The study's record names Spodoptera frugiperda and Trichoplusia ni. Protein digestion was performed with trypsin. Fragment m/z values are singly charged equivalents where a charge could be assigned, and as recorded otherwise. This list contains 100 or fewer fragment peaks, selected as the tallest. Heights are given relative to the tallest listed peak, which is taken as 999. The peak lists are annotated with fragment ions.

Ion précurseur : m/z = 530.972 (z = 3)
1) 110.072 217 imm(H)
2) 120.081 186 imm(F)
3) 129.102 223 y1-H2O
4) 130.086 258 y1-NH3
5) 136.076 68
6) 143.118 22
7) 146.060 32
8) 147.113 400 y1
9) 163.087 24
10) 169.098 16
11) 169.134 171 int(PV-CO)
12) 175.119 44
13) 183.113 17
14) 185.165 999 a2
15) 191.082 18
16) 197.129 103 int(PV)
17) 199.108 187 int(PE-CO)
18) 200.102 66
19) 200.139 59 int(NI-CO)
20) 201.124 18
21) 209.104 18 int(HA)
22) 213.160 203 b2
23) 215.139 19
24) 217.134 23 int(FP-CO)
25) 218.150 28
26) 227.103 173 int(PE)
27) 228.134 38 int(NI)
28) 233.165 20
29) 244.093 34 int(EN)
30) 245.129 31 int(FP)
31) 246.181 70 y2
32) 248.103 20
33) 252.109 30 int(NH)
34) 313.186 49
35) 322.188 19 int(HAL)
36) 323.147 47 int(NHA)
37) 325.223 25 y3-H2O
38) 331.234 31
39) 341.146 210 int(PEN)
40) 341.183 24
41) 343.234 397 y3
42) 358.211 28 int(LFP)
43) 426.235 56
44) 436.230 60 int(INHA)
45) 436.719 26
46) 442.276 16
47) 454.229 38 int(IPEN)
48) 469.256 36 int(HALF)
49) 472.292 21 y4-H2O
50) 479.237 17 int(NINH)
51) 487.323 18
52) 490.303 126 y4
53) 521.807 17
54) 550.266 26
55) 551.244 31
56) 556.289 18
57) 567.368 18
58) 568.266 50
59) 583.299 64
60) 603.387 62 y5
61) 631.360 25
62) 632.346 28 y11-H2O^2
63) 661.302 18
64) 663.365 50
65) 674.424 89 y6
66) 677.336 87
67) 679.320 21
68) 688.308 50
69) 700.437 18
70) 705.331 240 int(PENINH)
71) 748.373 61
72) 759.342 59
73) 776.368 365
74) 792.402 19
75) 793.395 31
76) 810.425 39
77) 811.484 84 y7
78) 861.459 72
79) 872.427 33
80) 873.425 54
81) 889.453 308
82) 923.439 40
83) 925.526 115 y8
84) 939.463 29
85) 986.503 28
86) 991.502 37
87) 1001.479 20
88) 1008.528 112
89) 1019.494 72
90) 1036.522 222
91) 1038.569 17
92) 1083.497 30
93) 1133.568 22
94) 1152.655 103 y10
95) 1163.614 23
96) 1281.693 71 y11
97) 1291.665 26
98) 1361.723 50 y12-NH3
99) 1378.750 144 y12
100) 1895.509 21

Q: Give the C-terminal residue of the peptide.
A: Lysine [K].

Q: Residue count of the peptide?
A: It has 14 residues.

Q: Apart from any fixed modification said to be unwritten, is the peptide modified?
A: No, none to report.

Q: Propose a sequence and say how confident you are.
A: VIPENINHALFPVK - very high, 99%